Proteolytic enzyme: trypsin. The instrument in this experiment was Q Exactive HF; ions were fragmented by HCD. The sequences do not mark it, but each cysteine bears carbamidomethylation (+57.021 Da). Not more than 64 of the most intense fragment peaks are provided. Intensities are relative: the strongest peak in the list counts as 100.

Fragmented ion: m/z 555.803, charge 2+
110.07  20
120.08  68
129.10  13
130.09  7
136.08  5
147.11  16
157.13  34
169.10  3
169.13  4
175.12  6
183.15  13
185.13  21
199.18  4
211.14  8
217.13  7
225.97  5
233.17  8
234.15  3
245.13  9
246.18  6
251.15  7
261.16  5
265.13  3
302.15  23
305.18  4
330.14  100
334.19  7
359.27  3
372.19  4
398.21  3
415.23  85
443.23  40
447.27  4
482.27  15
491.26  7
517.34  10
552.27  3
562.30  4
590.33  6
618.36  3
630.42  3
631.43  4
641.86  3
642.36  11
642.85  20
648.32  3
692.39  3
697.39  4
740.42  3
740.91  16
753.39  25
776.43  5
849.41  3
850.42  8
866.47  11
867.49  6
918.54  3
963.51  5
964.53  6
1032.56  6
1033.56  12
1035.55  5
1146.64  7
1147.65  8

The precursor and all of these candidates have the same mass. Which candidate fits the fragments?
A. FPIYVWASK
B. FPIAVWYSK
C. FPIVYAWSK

Option A. b and y ions matched to peaks: 10 for A, 7 for B and 8 for C.

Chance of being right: 0.99
Peaks accounted for:
F immonium 120.08
y1-H2O 129.10
y1-NH3 130.09
Y immonium 136.08
y1 147.11
a2 217.13
y2 234.15
b2 245.13
y3 305.18
y8++ 482.27
y4 491.26
int(IYVW) 562.30
y5 590.33
y6 753.39
y7 866.47
y8 963.51